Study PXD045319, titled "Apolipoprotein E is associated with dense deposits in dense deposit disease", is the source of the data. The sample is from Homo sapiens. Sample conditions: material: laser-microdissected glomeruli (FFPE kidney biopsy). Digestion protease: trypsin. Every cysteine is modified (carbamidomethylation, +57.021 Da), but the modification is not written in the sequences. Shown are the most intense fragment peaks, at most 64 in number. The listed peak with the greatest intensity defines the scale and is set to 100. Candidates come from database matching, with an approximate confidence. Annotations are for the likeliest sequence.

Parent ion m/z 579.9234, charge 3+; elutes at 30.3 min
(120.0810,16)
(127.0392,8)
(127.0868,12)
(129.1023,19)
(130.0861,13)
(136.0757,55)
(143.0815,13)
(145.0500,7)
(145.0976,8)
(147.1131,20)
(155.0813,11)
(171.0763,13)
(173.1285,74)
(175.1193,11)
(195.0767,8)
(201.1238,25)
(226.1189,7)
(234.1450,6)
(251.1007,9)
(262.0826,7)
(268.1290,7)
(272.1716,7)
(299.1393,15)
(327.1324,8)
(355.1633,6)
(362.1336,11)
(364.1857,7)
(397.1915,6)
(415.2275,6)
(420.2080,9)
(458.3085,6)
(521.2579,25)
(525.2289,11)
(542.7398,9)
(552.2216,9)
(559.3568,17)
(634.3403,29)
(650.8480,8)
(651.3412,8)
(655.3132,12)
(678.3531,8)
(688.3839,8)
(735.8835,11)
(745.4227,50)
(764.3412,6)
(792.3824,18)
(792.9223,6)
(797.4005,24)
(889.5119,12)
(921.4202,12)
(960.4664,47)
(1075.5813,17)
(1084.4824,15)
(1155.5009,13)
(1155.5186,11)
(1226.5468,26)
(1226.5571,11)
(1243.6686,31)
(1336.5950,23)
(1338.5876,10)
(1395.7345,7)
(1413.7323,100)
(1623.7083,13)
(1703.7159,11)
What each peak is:
147.1131	y1 +K
655.3132	y5
792.3824	y6 +H
921.4202	y7 +E
1084.4824	y8 +Y
542.7398	y8²⁺
1155.5186	y9 +A
1226.5468	y10 +A
1623.7083	y14
129.1023	y1-H2O
130.0861	y1-NH3
1336.5950	y11-H2O
195.0767	b2-NH3
120.0810	F immonium
136.0757	Y immonium
Peptide call: NPGN[+0.9840]QAAYEHFETMK
How sure: about even
Could also be: NPGNQ[+0.9840]AAYEHFETMK, less likely; N[+0.9840]PGNQAAYEHFETMK, less likely
The peaks do not settle the modification site.
Precursor neutral mass: 1736.748 Da